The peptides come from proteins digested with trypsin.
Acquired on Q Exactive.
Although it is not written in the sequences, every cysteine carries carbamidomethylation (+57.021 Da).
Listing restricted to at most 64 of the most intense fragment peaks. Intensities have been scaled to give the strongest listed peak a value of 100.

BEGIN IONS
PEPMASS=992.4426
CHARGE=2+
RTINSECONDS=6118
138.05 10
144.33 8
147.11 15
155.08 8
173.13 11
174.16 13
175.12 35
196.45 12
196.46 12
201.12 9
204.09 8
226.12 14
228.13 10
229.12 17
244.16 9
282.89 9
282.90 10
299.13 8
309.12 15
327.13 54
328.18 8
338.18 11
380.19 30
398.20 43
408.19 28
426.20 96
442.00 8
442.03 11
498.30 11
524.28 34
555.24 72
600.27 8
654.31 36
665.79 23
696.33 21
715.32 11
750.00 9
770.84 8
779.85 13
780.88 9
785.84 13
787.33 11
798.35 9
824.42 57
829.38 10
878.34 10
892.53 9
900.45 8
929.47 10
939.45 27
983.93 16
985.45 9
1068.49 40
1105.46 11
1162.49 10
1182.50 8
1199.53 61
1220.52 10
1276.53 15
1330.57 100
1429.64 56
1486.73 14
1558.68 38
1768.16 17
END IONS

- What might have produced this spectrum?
  [Gln->pyro-Glu]-QNTVEVMMEDKGDSVYR, 0.99

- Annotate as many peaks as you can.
  int(TV-CO) at 173.13; y1 at 175.12; int(TV) at 201.12; int(VE) at 229.12; a3 at 299.13; b3-H2O at 309.12; b3 at 327.13; int(VEV) at 328.18; y2 at 338.18; a4 at 398.20; b4-H2O at 408.19; b4 at 426.20; y4 at 524.28; b5 at 555.24; y10^2+ at 600.27; b6 at 654.31; y11^2+ at 665.79; y6 at 696.33; y12^2+ at 715.32; y13-H2O^2+ at 770.84; y13^2+ at 779.85; y7 at 824.42; y14^2+ at 829.38; y8 at 939.45; precursor-NH3^2+ at 983.93; y9 at 1068.49; y10-NH3 at 1182.50; y10 at 1199.53; y11 at 1330.57; y12 at 1429.64; y13 at 1558.68

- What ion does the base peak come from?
  m/z 1330.57: y11, the last 11 residues (MMEDKGDSVYR), charge 1+.

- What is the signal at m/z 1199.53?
  m/z 1199.53 = y10; the last 10 residues (MEDKGDSVYR), charge 1+.

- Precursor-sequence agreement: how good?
  Expected m/z 992.4430; deviation -0.4 ppm.